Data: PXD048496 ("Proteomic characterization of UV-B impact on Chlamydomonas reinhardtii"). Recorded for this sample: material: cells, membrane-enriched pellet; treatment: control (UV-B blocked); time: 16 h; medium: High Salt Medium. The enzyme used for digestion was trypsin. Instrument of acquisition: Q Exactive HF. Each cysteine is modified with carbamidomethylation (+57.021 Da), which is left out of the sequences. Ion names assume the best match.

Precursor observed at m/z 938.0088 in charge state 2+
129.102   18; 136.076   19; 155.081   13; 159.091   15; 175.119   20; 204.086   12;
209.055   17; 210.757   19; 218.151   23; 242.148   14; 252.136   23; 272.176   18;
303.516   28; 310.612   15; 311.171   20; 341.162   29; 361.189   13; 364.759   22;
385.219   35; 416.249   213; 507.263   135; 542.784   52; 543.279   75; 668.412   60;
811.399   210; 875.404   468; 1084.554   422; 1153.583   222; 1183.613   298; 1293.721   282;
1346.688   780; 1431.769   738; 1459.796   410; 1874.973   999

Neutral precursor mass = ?
1874.003 Da [(m/z − 1.00728) × 2].

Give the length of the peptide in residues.
The peptide is 17 residues long.

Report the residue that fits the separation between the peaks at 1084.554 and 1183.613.
Peak-to-peak difference 99.059; matches valine (V), residue mass 99.068.

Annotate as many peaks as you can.
y2 +AK 218.151, y4 +PT 416.249, b3 +RLD 385.219, b6 +ALV 668.412, b9^2 +CNA 507.263, b10 +A 1084.554, b10^2 542.784, b11 +V 1183.613, b12 +Y 1346.688, b13 +L 1459.796, y1-H2O 129.102, b7-NH3 811.399, a13 1431.769, int. AAV 242.148, immonium Y 136.076

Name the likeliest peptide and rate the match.
1. RLDALVCNAAVYLPTAK - 0.99

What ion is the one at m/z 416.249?
m/z 416.249, ion y4, the last 4 residues (PTAK), charge 1+.